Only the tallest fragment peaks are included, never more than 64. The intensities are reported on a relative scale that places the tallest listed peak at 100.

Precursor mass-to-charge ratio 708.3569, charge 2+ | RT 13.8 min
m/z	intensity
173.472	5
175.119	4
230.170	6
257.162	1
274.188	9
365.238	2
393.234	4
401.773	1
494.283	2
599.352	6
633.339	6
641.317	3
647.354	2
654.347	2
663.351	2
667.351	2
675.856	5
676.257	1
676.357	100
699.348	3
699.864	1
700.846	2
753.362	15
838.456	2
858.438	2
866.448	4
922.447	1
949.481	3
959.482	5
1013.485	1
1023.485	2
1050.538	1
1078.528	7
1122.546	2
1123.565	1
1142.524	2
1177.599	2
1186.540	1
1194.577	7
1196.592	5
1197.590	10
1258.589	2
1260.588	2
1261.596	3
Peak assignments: 175.119: y1, 230.170: tag ion, 257.162: y2-NH3, 274.188: y2, 365.238: a1, 393.234: b1, 494.283: b2, 599.352: y5-CH4SO, 663.351: y5, 676.357: precursor-CH4SO++, 699.348: precursor-H2O++, 753.362: b5, 838.456: a6, 858.438: y8-CH4SO, 866.448: b6, 949.481: b7-CH4SO, 959.482: y9-CH4SO, 1013.485: b7, 1023.485: y9, 1078.528: b8-CH4SO, 1142.524: b8, 1177.599: b9-CH4SO
Peptide call: [TMT6plex]-YTGSDLM[Oxidation]EVR (confidence 99%)
Modifications: a TMT 6/10/11-plex tag on the N-terminus and oxidation on M7
Elemental formula: C57[13C]4H99N14[15N]O21S
Precursor error: +1.9 ppm
Backbone bonds with an ion: 7 of 9
Protein's organism: Chlamydomonas reinhardtii
Measured neutral mass: 1414.699 Da
Stretches of unproven order: G3-D5

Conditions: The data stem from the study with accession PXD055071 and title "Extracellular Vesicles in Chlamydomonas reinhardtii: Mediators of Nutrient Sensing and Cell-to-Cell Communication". organism=Chlamydomonas reinhardtii. Sample conditions: material: extracellular vesicles from culture medium. The protease used was trypsin. Instrument: Orbitrap Fusion, HCD.